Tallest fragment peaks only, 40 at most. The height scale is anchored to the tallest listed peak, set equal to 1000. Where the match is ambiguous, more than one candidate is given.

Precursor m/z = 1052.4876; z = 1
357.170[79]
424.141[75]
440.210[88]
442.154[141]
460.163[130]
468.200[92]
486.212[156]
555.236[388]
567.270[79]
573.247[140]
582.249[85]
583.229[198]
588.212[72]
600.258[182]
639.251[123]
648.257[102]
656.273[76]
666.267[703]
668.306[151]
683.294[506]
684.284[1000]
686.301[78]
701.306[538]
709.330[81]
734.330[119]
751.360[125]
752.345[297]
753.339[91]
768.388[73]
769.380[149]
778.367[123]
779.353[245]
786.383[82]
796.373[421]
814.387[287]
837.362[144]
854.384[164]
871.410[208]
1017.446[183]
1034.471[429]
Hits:
1. QLDENTIGY, probability 0.99
Formula: C45H69N11O18 | Calculated mass: 1051.4822 Da | Precursor error: -1.8 ppm | From protein: Pleckstrin homology domain-containing family A member 1 (PLEKHA1, Q9HB21) | Measured neutral mass: 1051.480 Da
Marked peaks: 357.170 (b3) | 460.163 (int DENT) | 468.200 (b4-H2O) | 486.212 (b4) | 567.270 (y5) | 582.249 (b5-H2O) | 583.229 (b5-NH3) | 600.258 (b5) | 683.294 (b6-H2O) | 684.284 (b6-NH3) | 701.306 (b6) | 786.383 (a7) | 796.373 (b7-H2O) | 814.387 (b7) | 854.384 (b8-NH3) | 871.410 (b8) | 1034.471 (p-H2O)

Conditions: The sample under study is from Homo sapiens. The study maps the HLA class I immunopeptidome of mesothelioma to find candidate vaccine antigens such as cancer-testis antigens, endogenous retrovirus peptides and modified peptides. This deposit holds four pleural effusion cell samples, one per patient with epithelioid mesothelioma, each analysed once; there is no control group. Sample details: material: pleural effusion cells; clinical group: epithelioid malignant pleural mesothelioma; extract: HLA class I peptides (W6/32 immunoprecipitation). The peptides went into the measurement without being digested by a protease. Mass spectrometer: Bruker Daltonics timsTOF series.